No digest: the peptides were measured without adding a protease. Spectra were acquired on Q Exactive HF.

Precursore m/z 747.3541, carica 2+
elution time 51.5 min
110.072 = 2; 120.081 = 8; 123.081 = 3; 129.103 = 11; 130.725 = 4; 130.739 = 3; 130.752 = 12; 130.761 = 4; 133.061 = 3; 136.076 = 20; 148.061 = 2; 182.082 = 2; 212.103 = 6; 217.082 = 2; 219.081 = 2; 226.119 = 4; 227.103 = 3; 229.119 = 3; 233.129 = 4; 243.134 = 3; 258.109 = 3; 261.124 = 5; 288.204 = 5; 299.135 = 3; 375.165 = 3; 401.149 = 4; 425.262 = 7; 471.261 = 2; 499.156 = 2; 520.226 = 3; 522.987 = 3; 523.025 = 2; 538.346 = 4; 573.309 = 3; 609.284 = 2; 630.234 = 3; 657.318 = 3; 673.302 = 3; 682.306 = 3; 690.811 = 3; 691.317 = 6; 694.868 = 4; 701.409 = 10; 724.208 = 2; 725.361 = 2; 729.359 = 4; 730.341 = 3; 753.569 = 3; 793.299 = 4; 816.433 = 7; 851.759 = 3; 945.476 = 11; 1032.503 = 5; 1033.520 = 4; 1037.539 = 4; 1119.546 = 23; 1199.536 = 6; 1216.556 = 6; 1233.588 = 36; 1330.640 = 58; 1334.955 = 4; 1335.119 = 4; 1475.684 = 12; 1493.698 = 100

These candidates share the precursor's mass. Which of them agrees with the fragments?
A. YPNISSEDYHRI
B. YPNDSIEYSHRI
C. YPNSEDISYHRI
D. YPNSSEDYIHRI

YPNSSEDYIHRI, labeled D.

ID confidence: 99%
Labelled peaks: imm H (110.072) | imm Y (136.076) | internal-PN (212.103) | internal-SE (217.082) | a2 (233.129) | b2 (261.124) | y2 (288.204) | internal-PNS (299.135) | b3 (375.165) | y3 (425.262) | y4 (538.346) | internal-PNSSED (630.234) | y11-NH3^2 (657.318) | b11-NH3^2 (673.302) | y5 (701.409) | b7 (793.299) | y6 (816.433) | y7 (945.476) | y8 (1032.503) | y9 (1119.546) | y10-NH3 (1216.556) | y10 (1233.588) | y11 (1330.640) | precursor (1493.698)